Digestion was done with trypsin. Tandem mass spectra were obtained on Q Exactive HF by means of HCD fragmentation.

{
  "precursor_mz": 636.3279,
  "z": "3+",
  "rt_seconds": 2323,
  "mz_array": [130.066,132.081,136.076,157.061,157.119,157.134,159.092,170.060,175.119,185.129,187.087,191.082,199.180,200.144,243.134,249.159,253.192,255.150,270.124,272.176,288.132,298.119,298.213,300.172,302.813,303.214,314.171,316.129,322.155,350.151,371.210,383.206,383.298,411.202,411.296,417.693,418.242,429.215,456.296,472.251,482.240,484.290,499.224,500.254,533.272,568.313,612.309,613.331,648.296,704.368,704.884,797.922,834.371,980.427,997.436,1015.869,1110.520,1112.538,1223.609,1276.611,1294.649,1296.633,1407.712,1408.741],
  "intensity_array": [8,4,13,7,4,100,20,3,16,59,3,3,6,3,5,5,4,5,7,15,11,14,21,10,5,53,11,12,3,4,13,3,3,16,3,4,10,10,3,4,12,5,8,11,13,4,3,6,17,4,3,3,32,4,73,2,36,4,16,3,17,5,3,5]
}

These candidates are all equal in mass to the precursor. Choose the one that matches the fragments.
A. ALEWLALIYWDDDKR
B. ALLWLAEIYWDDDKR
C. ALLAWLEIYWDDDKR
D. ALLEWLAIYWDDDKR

Option A, ALEWLALIYWDDDKR. Match counts for b and y ions: 18 for A, 13 for B, 12 for C and 14 for D.

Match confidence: 0.99
Marked peaks: [(136.08, "immonium Y"), (157.13, "a2"), (159.09, "immonium W"), (175.12, "y1"), (185.13, "b2"), (243.13, "internal LE"), (272.18, "internal WL-CO"), (288.13, "internal EW-CO"), (298.12, "internal EW-H2O"), (298.21, "internal LAL"), (300.17, "internal WL"), (303.21, "y2"), (314.17, "b3"), (316.13, "internal EW"), (322.16, "internal YW-CO"), (350.15, "internal YW"), (371.21, "internal WLA"), (411.20, "internal LEW-H2O"), (411.30, "internal LALI"), (417.69, "y6^2+"), (418.24, "y3"), (429.22, "internal LEW"), (482.24, "b4-H2O"), (484.29, "internal WLAL"), (499.22, "y7^2+"), (500.25, "b4"), (533.27, "y4"), (612.31, "y9^2+"), (613.33, "b5"), (648.30, "y5"), (704.37, "y11^2+"), (834.37, "y6"), (997.44, "y7"), (1110.52, "y8"), (1223.61, "y9"), (1294.65, "y10")]